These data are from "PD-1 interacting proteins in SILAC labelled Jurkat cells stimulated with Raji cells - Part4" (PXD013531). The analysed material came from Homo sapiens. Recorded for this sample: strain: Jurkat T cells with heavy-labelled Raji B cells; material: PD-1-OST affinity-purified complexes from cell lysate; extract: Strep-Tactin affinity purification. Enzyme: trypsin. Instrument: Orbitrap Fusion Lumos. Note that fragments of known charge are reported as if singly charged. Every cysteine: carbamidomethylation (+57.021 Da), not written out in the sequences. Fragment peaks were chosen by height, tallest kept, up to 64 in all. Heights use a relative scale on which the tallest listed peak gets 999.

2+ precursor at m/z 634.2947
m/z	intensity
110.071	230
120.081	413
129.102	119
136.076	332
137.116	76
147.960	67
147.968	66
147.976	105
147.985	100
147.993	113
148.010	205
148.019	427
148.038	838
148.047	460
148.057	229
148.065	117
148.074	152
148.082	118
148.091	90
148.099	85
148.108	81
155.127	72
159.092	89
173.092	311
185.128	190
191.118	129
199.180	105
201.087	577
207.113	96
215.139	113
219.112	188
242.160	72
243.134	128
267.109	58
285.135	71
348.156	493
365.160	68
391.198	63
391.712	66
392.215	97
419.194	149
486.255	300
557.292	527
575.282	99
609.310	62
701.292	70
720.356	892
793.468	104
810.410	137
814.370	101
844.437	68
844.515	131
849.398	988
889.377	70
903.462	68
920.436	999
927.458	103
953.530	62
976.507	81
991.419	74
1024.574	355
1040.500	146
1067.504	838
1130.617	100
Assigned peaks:
y1 185.13
y4 486.26
y5 557.29
y6 720.36
y7 849.40
y8 920.44
y9 1067.50
b2 201.09
b3 348.16
b4 419.19
a2 173.09
a4 391.20
internal FA-CO 191.12
internal FA 219.11
imm(F) 120.08
imm(Y) 136.08
Top candidate: AEFAEYASVDR(+10) [very strong]
PTMs: a heavy SILAC label on R11
Formula: C49[13C]6H80N10[15N]4O20
Error: -0.6 ppm
Matched intensity: 53%
Bond coverage: 7 of 10
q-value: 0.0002
Precursor neutral mass: 1266.575 Da
Order taken from the database: A1-E2, S8-D10